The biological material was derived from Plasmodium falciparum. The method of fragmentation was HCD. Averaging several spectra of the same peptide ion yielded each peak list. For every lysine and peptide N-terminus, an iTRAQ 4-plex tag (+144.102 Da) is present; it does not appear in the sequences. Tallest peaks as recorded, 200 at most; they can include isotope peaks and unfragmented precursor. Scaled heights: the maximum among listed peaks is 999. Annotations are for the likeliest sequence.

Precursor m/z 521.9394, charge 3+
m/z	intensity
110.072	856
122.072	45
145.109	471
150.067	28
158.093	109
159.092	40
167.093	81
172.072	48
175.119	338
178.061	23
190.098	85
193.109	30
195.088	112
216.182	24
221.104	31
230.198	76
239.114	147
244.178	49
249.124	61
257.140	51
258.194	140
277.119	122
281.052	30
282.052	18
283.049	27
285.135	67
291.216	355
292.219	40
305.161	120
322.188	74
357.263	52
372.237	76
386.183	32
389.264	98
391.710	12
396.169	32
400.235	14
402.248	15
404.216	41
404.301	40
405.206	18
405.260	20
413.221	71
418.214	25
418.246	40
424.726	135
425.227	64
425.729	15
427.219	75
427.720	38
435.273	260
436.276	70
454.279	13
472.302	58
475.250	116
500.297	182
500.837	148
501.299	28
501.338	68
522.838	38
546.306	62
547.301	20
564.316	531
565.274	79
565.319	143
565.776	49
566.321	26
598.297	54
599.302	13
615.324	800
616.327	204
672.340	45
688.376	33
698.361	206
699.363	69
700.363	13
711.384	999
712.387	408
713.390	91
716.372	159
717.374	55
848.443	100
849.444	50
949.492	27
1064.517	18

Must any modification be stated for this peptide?
No modification to report.

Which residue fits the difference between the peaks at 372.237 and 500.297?
They sit 128.060 apart, and that matches glutamine (Q) (residue mass 128.059).

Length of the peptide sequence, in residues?
Residues: 11.

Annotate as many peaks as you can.
175.12 = y1, 322.19 = y2, 435.27 = y3, 564.32 = y4, 711.38 = y5, 848.44 = y6, 424.73 = y6 2+, 949.49 = y7, 475.25 = y7 2+, 1064.52 = y8, 258.19 = b1, 372.24 = b2, 500.30 = b3, 615.32 = b4, 716.37 = b5, 427.22 = b6 2+, 565.27 = b8 2+, 158.09 = y1-NH3, 305.16 = y2-NH3, 418.25 = y3-NH3, 546.31 = y4-H2O, 598.30 = b4-NH3, 698.36 = b5-H2O, 418.21 = b6-H2O 2+, 230.20 = a1, 472.30 = a3, 688.38 = a5, 221.10 = internal-TH-H2O, 239.11 = internal-TH, 249.12 = internal-FE-CO, 257.14 = internal-HF-CO, 277.12 = internal-FE, 285.14 = internal-HF, 386.18 = internal-THF, 110.07 = H immonium, 145.11 = cleaved tag, 425.23 = y6 2+ M+1, 425.73 = y6 2+ M+2, 427.72 = b6 2+ M+1, 436.28 = y3 M+1, 501.30 = b3 M+1, 547.30 = y4-H2O M+1, 565.32 = y4 M+1, 565.78 = b8 2+ M+1, 566.32 = y4 M+2, 599.30 = b4-NH3 M+1, 616.33 = b4 M+1, 699.36 = b5-H2O M+1, 700.36 = b5-H2O M+2, 712.39 = y5 M+1, 713.39 = y5 M+2, 717.37 = b5 M+1, 849.44 = y6 M+1

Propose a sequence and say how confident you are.
LNQDTHFELFR [secure]

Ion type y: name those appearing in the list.
y1, y2, y3, y4, y5, y6, y7 and y8.